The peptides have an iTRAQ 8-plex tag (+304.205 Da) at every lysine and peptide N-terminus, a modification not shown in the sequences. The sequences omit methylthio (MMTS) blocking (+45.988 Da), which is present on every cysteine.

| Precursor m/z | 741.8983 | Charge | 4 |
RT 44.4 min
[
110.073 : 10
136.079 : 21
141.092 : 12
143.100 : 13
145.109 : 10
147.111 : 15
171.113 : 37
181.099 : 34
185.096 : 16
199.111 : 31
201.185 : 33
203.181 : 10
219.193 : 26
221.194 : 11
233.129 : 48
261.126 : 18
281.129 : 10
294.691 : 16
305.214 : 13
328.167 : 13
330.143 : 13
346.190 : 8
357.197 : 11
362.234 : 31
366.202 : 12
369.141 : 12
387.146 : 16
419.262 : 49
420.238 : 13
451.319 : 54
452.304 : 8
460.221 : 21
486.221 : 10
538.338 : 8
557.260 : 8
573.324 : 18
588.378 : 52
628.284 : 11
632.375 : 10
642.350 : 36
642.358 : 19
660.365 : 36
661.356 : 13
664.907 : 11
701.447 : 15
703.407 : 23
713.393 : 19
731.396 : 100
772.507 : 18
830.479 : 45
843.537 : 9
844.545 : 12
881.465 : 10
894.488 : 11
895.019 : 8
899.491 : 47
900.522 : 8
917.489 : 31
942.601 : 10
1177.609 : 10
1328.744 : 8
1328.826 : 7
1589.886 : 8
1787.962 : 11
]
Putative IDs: {"GGPGSAVSPYPTFNPSSDVAALHK": "high, 99%"}
PTMs: only the fixed ones; Theoretical neutral mass: 2963.5602 Da; Bonds covered: 15 of 23; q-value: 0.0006; Taxon: Homo sapiens; Observed mass: 2963.564 Da
Marked peaks: 110.073 immonium H; 136.079 immonium Y; 171.113 int(AV); 233.129 int(PY-28); 261.126 int(PY); 294.691 y2^2; 305.214 intact tag; 362.234 b1; 419.262 b2; 451.319 y1; 460.221 int(PTFN); 486.221 int(PSSDV); 557.260 int(PSSDVA); 573.324 b4; 588.378 y2; 642.350 b5-18; 660.365 b5; 703.407 a6; 713.393 b6-18; 731.396 b6; 772.507 y4; 830.479 b7; 843.537 y5; 894.488 y14^2; 899.491 b8-18; 917.489 b8; 942.601 y6; 1177.609 b10; 1328.744 y10; 1589.886 y12; 1787.962 y14

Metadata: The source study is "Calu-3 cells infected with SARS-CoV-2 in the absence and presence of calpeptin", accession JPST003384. Sampled organism(s): Homo sapiens. Recorded for this sample: strain: Calu-3; material: cells. Enzyme used for proteolysis: trypsin. Mass spectrometer: TripleTOF 5600.